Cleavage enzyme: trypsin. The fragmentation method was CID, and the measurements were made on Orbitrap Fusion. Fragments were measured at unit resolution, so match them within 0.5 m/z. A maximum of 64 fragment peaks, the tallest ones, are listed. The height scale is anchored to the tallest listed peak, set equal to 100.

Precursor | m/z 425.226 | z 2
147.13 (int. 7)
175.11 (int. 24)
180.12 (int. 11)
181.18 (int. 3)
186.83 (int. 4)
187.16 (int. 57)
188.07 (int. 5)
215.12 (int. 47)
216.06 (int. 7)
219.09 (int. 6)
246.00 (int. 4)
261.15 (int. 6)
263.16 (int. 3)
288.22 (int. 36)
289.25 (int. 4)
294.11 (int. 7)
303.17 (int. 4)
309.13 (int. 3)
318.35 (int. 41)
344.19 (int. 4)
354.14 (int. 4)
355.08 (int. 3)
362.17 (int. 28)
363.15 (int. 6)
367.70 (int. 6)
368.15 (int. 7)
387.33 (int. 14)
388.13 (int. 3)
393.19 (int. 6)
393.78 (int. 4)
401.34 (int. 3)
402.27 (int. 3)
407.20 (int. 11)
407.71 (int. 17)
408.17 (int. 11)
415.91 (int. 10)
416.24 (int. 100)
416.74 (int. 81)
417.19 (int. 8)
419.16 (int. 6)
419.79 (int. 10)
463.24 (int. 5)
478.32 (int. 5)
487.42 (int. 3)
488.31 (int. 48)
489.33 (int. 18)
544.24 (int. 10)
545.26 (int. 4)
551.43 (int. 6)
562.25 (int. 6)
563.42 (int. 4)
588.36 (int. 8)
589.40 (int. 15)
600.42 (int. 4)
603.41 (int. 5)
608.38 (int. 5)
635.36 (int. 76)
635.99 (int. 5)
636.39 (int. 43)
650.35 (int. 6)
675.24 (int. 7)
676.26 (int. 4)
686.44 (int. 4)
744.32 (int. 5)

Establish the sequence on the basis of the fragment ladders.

Since the precursor at m/z 425.226 has charge 2+, its neutral mass is 848.437 Da.

y ions read from the C-terminal end; the starting point is water plus a proton (19.018):
y1 175.11: +156.09 = R
y2 288.22: +113.11 = L/I
y3 387.33: +99.11 = V
y4 488.31: +100.98 = T
y5 635.36: +147.05 = possibly F, or M(+15.99)
How far from the last y ion to MH+? 214.08 = possibly D + V, or L/I + T (order not shown)

The b-ion series, read from the N-terminus, with a start of 1.007 (one proton):
b2 215.12: +214.11 = possibly D + V, or L/I + T (order not shown)
b3 362.17: +147.05 = possibly F, or M(+15.99)
b4 463.24: +101.07 = T
b5 562.25: +99.01 = V
Spacing between the final b ion and MH+ minus water: 269.18 = possibly L/I + R (order not shown)

From these steps alone: (214.11 Da)(147.05 Da)TVLR. Read L as L or I.

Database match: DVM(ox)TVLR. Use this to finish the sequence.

The gap of 214.11 is DV, calculated 214.095.
The gap of 147.05 is M(ox), calculated 147.035.
The peptide's calculated mass is 848.443 Da.

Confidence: confident
Matched peaks:
416.24	p-H2O^2
635.36	y5
187.16	a2
488.31	y4
215.12	b2
318.35	y5^2
288.22	y2
362.17	b3
175.11	y1
489.33	y4 isotope
387.33	y3
544.24	b5-H2O
363.15	b3 isotope
562.25	b5
463.24	b4
344.19	b3-H2O
545.26	b5-H2O isotope
388.13	y3 isotope